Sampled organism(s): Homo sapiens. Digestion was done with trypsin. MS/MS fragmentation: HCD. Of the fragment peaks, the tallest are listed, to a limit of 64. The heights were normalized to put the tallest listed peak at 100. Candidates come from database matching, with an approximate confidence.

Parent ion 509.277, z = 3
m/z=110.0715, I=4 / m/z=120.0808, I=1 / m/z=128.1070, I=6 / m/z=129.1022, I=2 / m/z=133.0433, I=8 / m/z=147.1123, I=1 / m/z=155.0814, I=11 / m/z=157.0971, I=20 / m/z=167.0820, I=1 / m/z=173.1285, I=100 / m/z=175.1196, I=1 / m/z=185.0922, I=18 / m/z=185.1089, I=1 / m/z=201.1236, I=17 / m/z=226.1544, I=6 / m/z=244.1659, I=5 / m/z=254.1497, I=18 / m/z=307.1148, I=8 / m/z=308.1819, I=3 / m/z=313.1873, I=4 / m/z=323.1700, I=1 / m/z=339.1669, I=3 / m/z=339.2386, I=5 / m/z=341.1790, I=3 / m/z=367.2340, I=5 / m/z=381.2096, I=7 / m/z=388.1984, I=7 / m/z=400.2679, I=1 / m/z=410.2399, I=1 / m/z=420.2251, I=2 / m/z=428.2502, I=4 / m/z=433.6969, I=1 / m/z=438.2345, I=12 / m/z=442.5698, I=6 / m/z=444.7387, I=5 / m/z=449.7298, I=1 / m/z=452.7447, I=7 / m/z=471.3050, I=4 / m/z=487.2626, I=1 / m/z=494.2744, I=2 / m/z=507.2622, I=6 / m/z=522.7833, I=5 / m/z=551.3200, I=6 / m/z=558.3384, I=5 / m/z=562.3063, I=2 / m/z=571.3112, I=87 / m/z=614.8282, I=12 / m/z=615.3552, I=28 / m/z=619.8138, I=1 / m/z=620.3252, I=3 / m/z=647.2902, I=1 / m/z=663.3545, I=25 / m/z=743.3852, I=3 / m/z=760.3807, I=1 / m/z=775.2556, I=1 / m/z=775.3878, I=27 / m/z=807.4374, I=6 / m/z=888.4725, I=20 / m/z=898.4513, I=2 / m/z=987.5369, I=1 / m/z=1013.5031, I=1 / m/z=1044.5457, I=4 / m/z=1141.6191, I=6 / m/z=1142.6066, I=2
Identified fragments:
147.1123: y1
244.1659: y2
400.2679: y3
471.3050: y4
558.3384: y5
615.3552: y6
308.1819: y6^2
775.3878: y7
388.1984: y7^2
888.4725: y8
444.7387: y8^2
987.5369: y9
494.2744: y9^2
522.7833: y10^2
1141.6191: y11
571.3112: y11^2
614.8282: y12^2
663.3545: y13^2
442.5698: y13^3
201.1236: b2
129.1022: y1-H2O
226.1544: y2-H2O
562.3063: y11-H2O^2
173.1285: a2
155.0814: int. PG
157.0971: int. GV
167.0820: int. PS-H2O
185.0922: int. PS
254.1497: int. PGV
339.1669: int. PSPG
367.2340: int. PGVL
438.2345: int. PSPGV
551.3200: int. PSPGVL
133.0433: immonium C(cam)
Interpretation: SLPSPGVLC(cam)GSARPK
Chance of being right: 0.99
Mods: carbamidomethylation on C9
Calculated monoisotopic mass: 1524.8082 Da
Cleavages seen: 13 of 14
Organism: Homo sapiens
Stretches of unproven order: S1-L2